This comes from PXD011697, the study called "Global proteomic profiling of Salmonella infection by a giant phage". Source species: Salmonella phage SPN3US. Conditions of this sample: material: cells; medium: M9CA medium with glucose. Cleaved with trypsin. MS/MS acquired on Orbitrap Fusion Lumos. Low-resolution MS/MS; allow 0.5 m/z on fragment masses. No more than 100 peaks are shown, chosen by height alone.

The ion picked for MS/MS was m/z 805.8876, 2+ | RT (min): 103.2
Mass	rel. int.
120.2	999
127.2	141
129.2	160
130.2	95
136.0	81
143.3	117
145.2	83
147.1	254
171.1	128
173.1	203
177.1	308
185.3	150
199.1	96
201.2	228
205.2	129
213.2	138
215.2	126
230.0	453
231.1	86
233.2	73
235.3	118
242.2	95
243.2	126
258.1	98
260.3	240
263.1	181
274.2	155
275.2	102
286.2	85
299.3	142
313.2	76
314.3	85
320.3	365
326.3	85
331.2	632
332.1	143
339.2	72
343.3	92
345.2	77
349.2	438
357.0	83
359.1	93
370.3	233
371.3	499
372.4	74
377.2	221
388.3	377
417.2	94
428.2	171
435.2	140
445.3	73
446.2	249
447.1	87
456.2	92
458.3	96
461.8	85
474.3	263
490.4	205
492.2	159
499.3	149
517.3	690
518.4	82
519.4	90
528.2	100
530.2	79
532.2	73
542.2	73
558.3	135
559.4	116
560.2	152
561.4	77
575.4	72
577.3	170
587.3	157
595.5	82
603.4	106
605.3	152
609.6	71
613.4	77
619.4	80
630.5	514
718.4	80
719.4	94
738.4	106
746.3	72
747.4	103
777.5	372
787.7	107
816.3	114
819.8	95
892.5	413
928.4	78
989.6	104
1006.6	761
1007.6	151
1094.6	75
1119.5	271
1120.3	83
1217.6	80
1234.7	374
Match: GDGFDLNDFLEQLK, secure, 99%
Formula: C72H107N17O25
Theoretical neutral mass: 1609.7624 Da
Precursor error: -1.1 ppm
Explained intensity: 52%
Bonds covered: 12 of 13
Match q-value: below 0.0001
Neutral mass: 1609.761 Da
Order not shown by the fragments: G1-D2
Fragment annotation: 120.2 -> Imm-F, 145.2 -> a2, 147.1 -> y1, 173.1 -> b2, 230.0 -> b3, 242.2 -> y2-H2O, 243.2 -> y2-NH3, 260.3 -> y2, 349.2 -> a4, 359.1 -> b4-H2O, 370.3 -> y3-H2O, 371.3 -> y3-NH3, 372.4 -> y3-NH3 M+1, 377.2 -> b4, 388.3 -> y3, 492.2 -> b5, 499.3 -> y4-H2O, 517.3 -> y4, 518.4 -> y4 M+1, 577.3 -> a6, 587.3 -> b6-H2O, 605.3 -> b6, 613.4 -> y5-NH3, 630.5 -> y5, 777.5 -> y6, 816.3 -> b8-H2O, 892.5 -> y7, 1006.6 -> y8, 1007.6 -> y8 M+1, 1094.6 -> b10, 1119.5 -> y9, 1217.6 -> y10-NH3, 1234.7 -> y10